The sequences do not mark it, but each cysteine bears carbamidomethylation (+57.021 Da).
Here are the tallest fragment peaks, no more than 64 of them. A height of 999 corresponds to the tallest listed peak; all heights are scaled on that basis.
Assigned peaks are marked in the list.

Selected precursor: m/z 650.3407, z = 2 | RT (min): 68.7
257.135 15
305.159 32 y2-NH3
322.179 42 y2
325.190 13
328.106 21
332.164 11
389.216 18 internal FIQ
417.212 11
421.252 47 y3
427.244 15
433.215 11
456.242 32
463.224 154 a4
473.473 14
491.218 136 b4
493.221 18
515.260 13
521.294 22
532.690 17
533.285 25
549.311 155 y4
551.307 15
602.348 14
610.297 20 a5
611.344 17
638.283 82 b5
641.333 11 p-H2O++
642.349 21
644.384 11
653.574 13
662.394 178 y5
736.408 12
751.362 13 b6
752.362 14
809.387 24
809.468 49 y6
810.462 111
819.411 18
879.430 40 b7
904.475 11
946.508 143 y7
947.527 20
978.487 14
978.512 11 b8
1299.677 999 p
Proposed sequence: [Gln->pyro-Glu]-QELHFIQVFR
Probability: 99%
Modified residues: cyclisation to pyroglutamate on the N-terminus
Chemical formula: C62H90N16O15
Precursor mass error: -7.9 ppm
Share of listed intensity explained: 79%
Bond coverage: 6 of 9
Precursor neutral mass: 1298.667 Da

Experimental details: Cleaved with trypsin.